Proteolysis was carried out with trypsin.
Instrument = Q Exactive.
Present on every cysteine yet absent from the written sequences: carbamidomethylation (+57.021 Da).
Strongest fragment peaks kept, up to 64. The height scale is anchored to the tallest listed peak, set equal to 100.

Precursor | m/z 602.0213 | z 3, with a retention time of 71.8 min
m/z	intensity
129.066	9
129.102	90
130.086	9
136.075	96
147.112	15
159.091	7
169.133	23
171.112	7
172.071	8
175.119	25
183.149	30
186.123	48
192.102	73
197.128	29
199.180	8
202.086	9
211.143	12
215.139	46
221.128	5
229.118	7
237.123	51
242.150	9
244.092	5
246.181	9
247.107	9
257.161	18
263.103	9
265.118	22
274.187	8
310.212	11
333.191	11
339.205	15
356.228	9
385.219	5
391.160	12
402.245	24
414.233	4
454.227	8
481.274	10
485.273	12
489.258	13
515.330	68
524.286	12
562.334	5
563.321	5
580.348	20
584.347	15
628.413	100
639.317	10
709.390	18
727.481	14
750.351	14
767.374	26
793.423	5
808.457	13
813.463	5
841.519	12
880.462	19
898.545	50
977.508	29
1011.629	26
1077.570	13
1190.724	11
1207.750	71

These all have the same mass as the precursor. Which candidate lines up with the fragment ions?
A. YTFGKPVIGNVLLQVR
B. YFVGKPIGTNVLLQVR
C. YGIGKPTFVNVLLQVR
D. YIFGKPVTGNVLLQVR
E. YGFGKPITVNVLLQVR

Answer: A
Series b and y, matched ions: 13 for A, 8 for B, 8 for C, 9 for D and 8 for E.

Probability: 99%
Annotation: y5 628.413, Imm-Y 136.075, y11 1207.750, y4 515.330, a2 237.123, y8 898.545, GK internal 186.123, PV internal 197.128, y9 1011.629, y1 175.119, y3 402.245, PV-CO internal 169.133, b2 265.118, PVIGNV internal 580.348, y2-NH3 257.161, y6 727.481, b10 1077.570, y7 841.519, PVI internal 310.212, y11-NH3 1190.724, FGK internal 333.191, PVIGN internal 481.274, b2-H2O 247.107, LQ internal 242.150, y2 274.187, GN internal 172.071, IG internal 171.112, y3-NH3 385.219, b7 793.423